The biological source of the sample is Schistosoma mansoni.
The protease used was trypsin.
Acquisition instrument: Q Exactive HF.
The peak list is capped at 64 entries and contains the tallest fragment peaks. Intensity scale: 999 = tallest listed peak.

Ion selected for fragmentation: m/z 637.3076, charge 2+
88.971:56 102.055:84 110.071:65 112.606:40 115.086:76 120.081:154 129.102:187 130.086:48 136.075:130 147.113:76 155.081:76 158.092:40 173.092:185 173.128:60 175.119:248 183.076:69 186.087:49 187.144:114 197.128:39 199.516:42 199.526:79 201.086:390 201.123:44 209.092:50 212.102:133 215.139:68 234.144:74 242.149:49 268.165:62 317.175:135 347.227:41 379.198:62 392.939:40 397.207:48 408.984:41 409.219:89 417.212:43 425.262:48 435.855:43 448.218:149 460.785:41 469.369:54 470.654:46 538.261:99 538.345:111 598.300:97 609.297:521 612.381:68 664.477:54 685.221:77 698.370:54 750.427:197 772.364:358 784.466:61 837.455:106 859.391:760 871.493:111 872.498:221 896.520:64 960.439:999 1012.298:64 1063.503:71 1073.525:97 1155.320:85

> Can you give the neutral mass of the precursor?
1272.601 Da, where the mass equals 2 times (m/z − 1.00728).

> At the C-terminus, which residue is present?
Arginine, i.e. R.

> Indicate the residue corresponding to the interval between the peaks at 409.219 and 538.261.
The gap amounts to 129.042; the matching residue is glutamate (E) at residue mass 129.043.

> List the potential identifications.
EALTSYAEAYR
Assignment confidence: 0.99

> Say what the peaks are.
102.055 [a(1)], 136.075 [imm Y], 158.092 [y(1)-NH3], 173.092 [a(2)], 175.119 [y(1)], 183.076 [b(2)-H2O], 187.144 [LT-CO internal], 197.128 [LT-H2O internal], 201.086 [b(2)], 215.139 [LT internal], 397.207 [b(4)-H2O], 409.219 [y(3)], 538.261 [y(4)], 609.297 [y(5)], 772.364 [y(6)], 859.391 [y(7)], 960.439 [y(8)], 1073.525 [y(9)]
Apparently also in the isolation window: QPSDDC[Carbamidomethyl]PC[Carbamidomethyl]LSPDIIHR/3 at m/z 637.29, with 425.262 [y(3)], 538.345 [y(4)], 750.427 [y(6)], 837.455 [y(7)]